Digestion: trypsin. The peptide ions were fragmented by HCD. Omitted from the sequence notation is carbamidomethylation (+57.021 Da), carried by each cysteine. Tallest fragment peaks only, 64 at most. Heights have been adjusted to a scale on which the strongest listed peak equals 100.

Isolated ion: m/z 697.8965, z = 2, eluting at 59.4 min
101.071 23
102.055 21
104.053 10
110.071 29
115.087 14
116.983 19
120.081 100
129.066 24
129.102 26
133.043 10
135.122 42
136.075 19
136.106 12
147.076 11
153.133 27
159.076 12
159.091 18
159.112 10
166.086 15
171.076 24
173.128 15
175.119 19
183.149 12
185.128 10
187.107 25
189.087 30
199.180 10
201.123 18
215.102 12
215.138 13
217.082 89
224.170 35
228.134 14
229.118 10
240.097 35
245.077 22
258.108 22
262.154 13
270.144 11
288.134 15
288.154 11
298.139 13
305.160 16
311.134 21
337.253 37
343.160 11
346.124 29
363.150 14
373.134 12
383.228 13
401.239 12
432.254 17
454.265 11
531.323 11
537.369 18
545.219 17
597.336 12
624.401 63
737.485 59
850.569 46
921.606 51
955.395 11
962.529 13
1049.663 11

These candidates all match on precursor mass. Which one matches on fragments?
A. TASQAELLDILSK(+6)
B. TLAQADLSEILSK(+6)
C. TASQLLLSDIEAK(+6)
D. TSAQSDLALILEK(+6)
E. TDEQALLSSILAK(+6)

TDEQALLSSILAK(+6), option E. Looking at matched b and y ions, we get 1 for A, 2 for B, 2 for C, 2 for D and 12 for E.

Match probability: 99%
Marked peaks:
m/z 101.071: immonium Q
m/z 102.055: immonium E
m/z 135.122: y(1)-H2O
m/z 136.106: y(1)-NH3
m/z 153.133: y(1)
m/z 189.087: a(2)
m/z 217.082: b(2)
m/z 224.170: y(2)
m/z 270.144: int. LSS-H2O
m/z 288.154: int. LSS
m/z 337.253: y(3)
m/z 346.124: b(3)
m/z 373.134: int. DEQ
m/z 401.239: int. LLSS
m/z 537.369: y(5)
m/z 545.219: b(5)
m/z 624.401: y(6)
m/z 737.485: y(7)
m/z 850.569: y(8)
m/z 921.606: y(9)
m/z 1049.663: y(10)